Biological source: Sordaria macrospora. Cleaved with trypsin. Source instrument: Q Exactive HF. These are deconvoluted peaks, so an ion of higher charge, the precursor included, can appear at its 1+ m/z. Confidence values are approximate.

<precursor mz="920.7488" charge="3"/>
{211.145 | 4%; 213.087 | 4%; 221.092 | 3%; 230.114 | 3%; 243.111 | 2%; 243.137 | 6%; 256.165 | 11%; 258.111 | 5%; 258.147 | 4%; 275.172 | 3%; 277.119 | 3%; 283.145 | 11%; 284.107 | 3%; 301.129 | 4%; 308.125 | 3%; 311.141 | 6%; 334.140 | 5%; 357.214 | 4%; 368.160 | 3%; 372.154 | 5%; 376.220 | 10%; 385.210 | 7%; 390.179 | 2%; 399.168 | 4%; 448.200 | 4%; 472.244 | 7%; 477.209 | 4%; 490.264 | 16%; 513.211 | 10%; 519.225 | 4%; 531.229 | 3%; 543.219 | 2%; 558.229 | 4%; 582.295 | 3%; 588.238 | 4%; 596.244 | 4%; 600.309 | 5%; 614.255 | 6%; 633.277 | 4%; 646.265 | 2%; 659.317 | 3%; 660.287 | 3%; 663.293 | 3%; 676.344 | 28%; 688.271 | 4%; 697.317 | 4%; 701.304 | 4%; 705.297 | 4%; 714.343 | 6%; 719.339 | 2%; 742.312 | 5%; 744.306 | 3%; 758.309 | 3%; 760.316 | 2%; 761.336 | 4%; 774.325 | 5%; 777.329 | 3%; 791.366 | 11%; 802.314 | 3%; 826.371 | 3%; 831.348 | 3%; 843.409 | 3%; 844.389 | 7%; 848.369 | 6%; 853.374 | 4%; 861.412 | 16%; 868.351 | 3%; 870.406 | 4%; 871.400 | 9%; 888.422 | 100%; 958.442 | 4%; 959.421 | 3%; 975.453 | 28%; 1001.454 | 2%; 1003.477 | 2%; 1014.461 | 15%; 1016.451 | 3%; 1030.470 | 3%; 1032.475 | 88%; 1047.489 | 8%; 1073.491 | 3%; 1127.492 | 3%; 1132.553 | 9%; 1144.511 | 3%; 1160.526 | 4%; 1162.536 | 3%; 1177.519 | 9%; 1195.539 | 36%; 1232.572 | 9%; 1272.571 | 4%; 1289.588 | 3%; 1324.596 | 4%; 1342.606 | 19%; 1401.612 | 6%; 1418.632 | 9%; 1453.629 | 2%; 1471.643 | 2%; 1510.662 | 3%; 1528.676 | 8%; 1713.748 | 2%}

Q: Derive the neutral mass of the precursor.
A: Computed: 2759.225 Da. Method: (m/z − 1.00728) × 3.

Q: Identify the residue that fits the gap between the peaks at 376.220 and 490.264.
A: Between the peaks lies a gap of 114.044, matching asparagine (N), for which the residue mass is 114.043.

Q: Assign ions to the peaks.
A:
- y2 +QK, 275.172
- y3 +T, 376.220
- y4 +N, 490.264
- y5 +W, 676.344
- y6 +D, 791.366
- y7 +P, 888.422
- y8 +S, 975.453
- y9 +G, 1032.475
- y10 +Y, 1195.539
- y11 +F, 1342.606
- y12 +E, 1471.643
- y13 +G, 1528.676
- y15 +NA, 1713.748
- b3 +AAL, 256.165
- b4 +E, 385.210
- b5 +S, 472.244
- b8 +GAN, 714.343
- b9 +F, 861.412
- b10 +W, 1047.489
- b12 +NA, 1232.572
- b13 +G, 1289.588
- b14 +E, 1418.632
- y2-NH3, 258.147
- y5-NH3, 659.317
- y7-H2O, 870.406
- y7-NH3, 871.400
- y9-H2O, 1014.461
- y10-H2O, 1177.519
- y11-H2O, 1324.596
- y11-NH3^2+, 663.293
- y12-H2O, 1453.629
- y13-H2O, 1510.662
- y15-H2O^2+, 848.369
- b7-H2O, 582.295
- b8-NH3, 697.317
- b9-H2O, 843.409
- b9-NH3, 844.389
- b10-NH3, 1030.470
- b11-NH3, 1144.511
- b13-NH3, 1272.571
- b14-NH3, 1401.612
- a4, 357.214
- int(PD), 213.087
- int(YG), 221.092
- int(TQ), 230.114
- int(GAN), 243.111
- int(AGE), 258.111
- int(EF), 277.119
- int(FY-CO), 283.145
- int(WN), 301.129
- int(YGS), 308.125
- int(FY), 311.141
- int(GEF), 334.140
- int(FYG), 368.160
- int(NAGE), 372.154
- int(GANF), 390.179
- int(PDW), 399.168
- int(NFW), 448.200
- int(PDWN), 513.211
- int(PDWNT), 614.255
- int(PDWNTQ), 742.312

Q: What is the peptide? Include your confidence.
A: AALESGANFWNAGEFYGSPDWNTQK
Probability: 99%
Next best: n/a